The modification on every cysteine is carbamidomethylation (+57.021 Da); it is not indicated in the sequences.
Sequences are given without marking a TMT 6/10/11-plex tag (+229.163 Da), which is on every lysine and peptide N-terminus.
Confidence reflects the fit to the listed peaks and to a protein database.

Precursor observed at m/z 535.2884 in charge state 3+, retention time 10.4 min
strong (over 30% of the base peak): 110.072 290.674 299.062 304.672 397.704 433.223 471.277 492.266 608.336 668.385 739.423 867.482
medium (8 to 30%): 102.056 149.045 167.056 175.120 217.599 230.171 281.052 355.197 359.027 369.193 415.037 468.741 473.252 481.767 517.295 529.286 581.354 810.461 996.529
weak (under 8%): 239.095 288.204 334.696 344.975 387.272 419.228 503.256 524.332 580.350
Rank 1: PSGHEGAASGHVLR
Estimated probability: 0.99
Modified residues: only the fixed ones
Share of listed intensity explained: 60%
Backbone bonds with an ion: 11 of 13
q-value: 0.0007
Protein match: Phosphoribosylformylglycinamidine synthase (Pfas, D4AB17)
Protein positions: 11-24
Protein's organism: Rattus norvegicus
Precursor neutral mass: 1602.843 Da
Order not fixed by the main ion series: P1-G3
Fragment matches: 102.056 Imm-E; 110.072 Imm-H; 175.120 y1; 230.171 cleaved tag; 288.204 y2; 304.672 b4++; 334.696 y6++; 369.193 b5++; 387.272 y3; 397.704 b6++; 433.223 b7++; 468.741 b8++; 471.277 b3; 503.256 b9-H2O++; 524.332 y4; 529.286 precursor-H2O+++; 581.354 y5; 608.336 b4; 668.385 y6; 739.423 y7; 810.461 y8; 867.482 y9; 996.529 y10

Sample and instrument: Taxon: Rattus norvegicus. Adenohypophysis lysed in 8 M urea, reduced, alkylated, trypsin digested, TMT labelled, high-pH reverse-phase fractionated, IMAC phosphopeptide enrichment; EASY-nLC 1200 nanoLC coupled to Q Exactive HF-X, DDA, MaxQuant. Recorded for this sample: material: adenohypophysis; multiplexed conditions: negative control and GnRH (gonadorelin) treated. The protease used was trypsin. Note that fragmentation was by HCD.